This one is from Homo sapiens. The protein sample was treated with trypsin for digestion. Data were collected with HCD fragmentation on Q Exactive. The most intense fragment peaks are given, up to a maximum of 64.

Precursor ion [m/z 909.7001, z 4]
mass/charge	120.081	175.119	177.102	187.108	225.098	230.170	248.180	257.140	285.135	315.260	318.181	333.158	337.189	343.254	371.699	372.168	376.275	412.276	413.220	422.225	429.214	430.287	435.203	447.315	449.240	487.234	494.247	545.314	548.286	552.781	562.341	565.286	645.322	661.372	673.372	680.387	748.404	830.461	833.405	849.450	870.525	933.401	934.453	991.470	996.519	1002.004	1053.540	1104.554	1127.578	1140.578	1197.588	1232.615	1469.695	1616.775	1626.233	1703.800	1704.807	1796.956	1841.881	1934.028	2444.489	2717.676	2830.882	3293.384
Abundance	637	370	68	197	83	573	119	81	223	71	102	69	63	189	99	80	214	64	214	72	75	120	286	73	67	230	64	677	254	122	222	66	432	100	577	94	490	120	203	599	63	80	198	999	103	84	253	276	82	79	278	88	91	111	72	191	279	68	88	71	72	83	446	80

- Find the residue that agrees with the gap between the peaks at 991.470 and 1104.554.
  For a gap of 113.084, the match is leucine or isoleucine (L/I), with residue mass 113.084.

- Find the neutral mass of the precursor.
  Evaluating 4 × (m/z − 1.00728) gives 3634.771 Da.

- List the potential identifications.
  [+229.1629]-LSDQC[+57.0215]TGLQGFLVFHSFGGGTGSGFTSLLMER
Assignment confidence: 99%
Alternatives: none in contention

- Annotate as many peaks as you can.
  120.081 -> imm(F), 175.119 -> y1, 225.098 -> internal HS, 230.170 -> tag ion, 257.140 -> internal FH-CO, 285.135 -> internal FH, 315.260 -> a1, 318.181 -> internal GFL, 333.158 -> internal QGF, 343.254 -> b1, 372.168 -> internal FHS, 412.276 -> b2-H2O, 430.287 -> b2, 435.203 -> y3, 449.240 -> internal FTSL, 545.314 -> b3, 548.286 -> y4, 661.372 -> y5, 673.372 -> b4, 748.404 -> y6, 833.405 -> b5, 849.450 -> y7, 934.453 -> b6, 991.470 -> b7, 996.519 -> y8, 1002.004 -> b16-NH3(2+), 1053.540 -> y9, 1104.554 -> b8, 1140.578 -> y10, 1197.588 -> y11, 1232.615 -> b9, 1469.695 -> y15, 1616.775 -> y16, 1703.800 -> y17, 1704.807 -> y17 isotope

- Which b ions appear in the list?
  b1, b2, b3, b4, b5, b6, b7, b8 and b9.

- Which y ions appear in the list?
  y1, y3, y4, y5, y6, y7, y8, y9, y10, y11, y15, y16 and y17.

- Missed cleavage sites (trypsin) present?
  No missed cleavages.

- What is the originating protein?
  Tubulin alpha-4A chain (TUBA4A, P68366), residues 125 to 156.